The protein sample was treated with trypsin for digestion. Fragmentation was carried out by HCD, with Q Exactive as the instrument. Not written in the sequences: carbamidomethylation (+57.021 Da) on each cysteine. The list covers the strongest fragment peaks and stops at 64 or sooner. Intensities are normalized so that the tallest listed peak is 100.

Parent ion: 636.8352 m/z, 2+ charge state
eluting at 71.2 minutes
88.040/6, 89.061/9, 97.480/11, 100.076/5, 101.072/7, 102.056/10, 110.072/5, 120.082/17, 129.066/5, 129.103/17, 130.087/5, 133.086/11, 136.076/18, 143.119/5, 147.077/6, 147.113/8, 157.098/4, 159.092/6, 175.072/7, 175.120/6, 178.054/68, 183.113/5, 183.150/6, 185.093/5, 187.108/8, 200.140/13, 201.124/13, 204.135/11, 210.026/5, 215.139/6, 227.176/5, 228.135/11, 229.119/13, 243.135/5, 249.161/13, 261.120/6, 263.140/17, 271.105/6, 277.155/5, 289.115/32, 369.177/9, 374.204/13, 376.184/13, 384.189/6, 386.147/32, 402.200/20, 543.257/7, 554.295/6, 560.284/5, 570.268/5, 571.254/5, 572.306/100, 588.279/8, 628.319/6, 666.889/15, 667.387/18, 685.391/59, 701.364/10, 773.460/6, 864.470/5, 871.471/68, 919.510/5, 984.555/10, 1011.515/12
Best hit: SSNLWLPVGDGK (99%)
Formula: C57H89N15O18
Calculated mass: 1271.6510 Da
Explained intensity: 57%
Bonds covered: 8 of 11
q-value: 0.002
Observed mass: 1271.656 Da
Cleavage: one end was not made by the enzyme
Residues the ladder does not order: P7-V8, G9-D10
Peak labels: y(6) 572.31; y(8) 871.47; y(7) 685.39; b(3) 289.12; b(4) 402.20; y(1)-H2O 129.10; y(4) 376.18; a(4) 374.20; NL-CO internal 200.14; y(2) 204.14; NL internal 228.14; b(6) 701.36; y(9) 984.56; PVGD internal 369.18; b(5) 588.28; y(1) 147.11; y(2)-NH3 187.11; b(2) 175.07; precursor-NH3++ 628.32; immonium D 88.04; y(6)-H2O 554.30; b(4)-H2O 384.19; immonium W 159.09; b(3)-H2O 271.11; a(3) 261.12; a(2) 147.08; a(5) 560.28; b(5)-H2O 570.27; y(1)-NH3 130.09; b(5)-NH3 571.25; VG internal 157.10